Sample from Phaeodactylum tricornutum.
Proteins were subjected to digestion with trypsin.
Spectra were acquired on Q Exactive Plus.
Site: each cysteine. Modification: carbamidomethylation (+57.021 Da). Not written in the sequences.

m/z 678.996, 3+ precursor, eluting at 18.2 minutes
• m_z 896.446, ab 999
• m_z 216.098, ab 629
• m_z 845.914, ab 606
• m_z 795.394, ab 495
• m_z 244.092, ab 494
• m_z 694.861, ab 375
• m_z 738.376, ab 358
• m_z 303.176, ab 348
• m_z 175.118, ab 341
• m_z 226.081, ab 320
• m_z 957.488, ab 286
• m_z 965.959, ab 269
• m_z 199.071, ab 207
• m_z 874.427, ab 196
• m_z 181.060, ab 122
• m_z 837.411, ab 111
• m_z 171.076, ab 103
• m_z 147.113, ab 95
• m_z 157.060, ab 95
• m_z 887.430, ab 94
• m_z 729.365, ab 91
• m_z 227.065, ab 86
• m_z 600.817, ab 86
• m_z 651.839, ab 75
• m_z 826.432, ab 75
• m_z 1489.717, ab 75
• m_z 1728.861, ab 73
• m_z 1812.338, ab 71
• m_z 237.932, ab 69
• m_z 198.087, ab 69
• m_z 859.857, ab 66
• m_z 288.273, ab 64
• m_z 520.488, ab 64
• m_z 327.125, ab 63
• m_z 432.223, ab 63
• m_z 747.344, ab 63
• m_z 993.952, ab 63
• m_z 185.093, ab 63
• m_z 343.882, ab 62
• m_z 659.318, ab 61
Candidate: NETTNSSTSRPLSVEEQR (confidence 99%)
Formula: C80H135N27O35 | Calculated monoisotopic mass: 2033.9614 Da | Explained intensity: 74% | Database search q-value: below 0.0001 | Protein match: TOG domain-containing protein (PHATRDRAFT_49748, B7GBS0) | Protein positions: 872-889 | Species: Phaeodactylum tricornutum | Neutral mass: 2033.966 Da
Annotated peaks:
* 175.118 = y(1)
* 216.098 = a(2)
* 226.081 = b(2)-H2O
* 227.065 = b(2)-NH3
* 244.092 = b(2)
* 303.176 = y(2)
* 327.125 = b(3)-H2O
* 432.223 = y(3)
* 600.817 = y(10)++
* 694.861 = y(12)++
* 729.365 = y(6)-H2O
* 738.376 = y(13)++
* 795.394 = y(14)++
* 837.411 = y(15)-NH3++
* 845.914 = y(15)++
* 887.430 = y(16)-H2O++
* 896.446 = y(16)++
* 957.488 = y(8)